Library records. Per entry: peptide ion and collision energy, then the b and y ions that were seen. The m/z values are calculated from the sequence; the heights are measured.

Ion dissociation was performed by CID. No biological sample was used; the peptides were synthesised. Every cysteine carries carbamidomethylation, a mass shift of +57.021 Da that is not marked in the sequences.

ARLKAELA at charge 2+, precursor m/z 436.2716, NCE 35
203.139   130 <y2>
228.146   60 <b2>
270.684   70 <b5++>
322.703   30 <y6++>
335.206   120 <b6++>
341.230   50 <b3>
391.748   999 <b7++>
400.753   290 <y7++>
403.219   20 <y4>
469.325   190 <b4>
531.314   20 <y5>
540.362   120 <b5>
644.398   40 <y6>
669.404   290 <b6>

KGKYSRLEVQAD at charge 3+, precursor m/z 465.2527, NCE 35
134.045   34 <y1>
205.082   172 <y2>
333.140   23 <y3>
360.711   11 <b6++>
415.722   276 <y7++>
417.253   11 <b7++>
432.209   11 <y4>
481.775   69 <b8++>
531.309   115 <b9++>
540.770   11 <y9++>
595.338   919 <b10++>
630.857   999 <b11++>
633.328   57 <y11++>

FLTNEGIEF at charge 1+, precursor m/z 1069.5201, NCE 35
362.207   42 <b3>
476.250   42 <b4>
594.277   106 <y5>
605.293   468 <b5>
662.314   234 <b6>
708.320   170 <y6>
775.398   978 <b7>
809.368   340 <y7>
904.441   999 <b8>

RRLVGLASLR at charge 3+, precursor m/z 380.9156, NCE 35
175.119   21 <y1>
213.650   64 <b3++>
223.640   11 <y4++>
263.185   21 <b4++>
288.203   96 <y2>
313.210   53 <b2>
358.227   42 <y7++>
375.235   32 <y3>
427.272   999 <b8++>
446.272   872 <y4>
483.814   489 <b9++>
492.819   404 <y9++>
559.356   128 <y5>
582.383   11 <b5>
616.378   255 <y6>
715.446   64 <y7>
828.530   64 <y8>
853.537   21 <b8>

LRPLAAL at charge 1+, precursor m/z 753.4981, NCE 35
270.192   70 <b2>
274.176   10 <y3>
367.245   20 <b3>
480.329   50 <b4>
484.313   90 <y5>
551.366   120 <b5>
622.404   380 <b6>
640.414   999 <y6>